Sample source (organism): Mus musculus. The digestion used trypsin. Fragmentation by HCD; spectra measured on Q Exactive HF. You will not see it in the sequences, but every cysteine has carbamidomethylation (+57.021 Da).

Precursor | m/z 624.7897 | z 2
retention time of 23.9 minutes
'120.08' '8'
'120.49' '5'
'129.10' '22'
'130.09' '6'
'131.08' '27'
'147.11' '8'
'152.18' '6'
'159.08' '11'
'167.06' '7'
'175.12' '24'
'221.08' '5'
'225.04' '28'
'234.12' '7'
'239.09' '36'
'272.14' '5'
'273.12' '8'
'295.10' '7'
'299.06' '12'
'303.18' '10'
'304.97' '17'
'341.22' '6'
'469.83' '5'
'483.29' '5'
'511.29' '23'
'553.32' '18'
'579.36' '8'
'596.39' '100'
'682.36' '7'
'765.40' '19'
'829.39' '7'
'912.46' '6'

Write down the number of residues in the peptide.
Peptide length = 10 residues.

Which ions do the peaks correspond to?
175.12 y1 +R; 303.18 y2 +Q; 553.32 y4 +HI; 682.36 y5 +E; 829.39 y6 +M[Oxidation]; 159.08 b2 +SA; 273.12 b3 +N; 765.40 y6-CH4SO; 912.46 y7-CH4SO; 131.08 a2; 120.08 Imm-F

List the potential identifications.
1. SANFM[Oxidation]EHIQR | 99%

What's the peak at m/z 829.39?
The peak at m/z 829.39 is assigned to y6, which represents the last 6 residues (MEHIQR), charge 1+.

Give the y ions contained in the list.
y1, y2, y4, y5 and y6.

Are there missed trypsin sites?
None present.